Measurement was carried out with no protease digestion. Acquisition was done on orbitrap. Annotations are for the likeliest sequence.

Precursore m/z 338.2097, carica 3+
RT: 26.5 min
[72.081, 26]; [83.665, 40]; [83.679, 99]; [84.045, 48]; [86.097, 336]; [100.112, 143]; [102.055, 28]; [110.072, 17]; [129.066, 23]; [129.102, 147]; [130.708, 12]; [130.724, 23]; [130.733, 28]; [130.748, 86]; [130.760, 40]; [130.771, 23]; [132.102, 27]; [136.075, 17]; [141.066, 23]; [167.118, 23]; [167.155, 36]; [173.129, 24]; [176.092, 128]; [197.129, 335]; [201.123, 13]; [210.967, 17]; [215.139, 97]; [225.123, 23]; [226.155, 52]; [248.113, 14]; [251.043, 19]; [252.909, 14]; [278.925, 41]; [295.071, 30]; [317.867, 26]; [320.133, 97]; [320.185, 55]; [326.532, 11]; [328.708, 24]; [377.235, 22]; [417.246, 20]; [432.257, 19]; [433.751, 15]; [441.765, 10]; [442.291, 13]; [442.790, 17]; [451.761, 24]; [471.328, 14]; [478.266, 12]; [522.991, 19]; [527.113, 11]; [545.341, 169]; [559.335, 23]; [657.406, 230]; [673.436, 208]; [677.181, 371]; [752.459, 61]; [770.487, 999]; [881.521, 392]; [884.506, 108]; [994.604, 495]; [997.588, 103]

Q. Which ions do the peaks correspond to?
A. y1 (132.102), y3 (417.246), y4 (545.341), y5 (673.436), y6 (770.487), y7 2+ (442.291), b7 (881.521), y5-NH3 2+ (328.708), y6-NH3 2+ (377.235), b2-H2O (225.123), b7-H2O 2+ (432.257), a1 (102.055), a2 (215.139), PK internal (226.155), immonium E-H2O (84.045), immonium L/I (86.097)

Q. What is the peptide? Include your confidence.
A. ELPKKREL
Chance of being right: 99%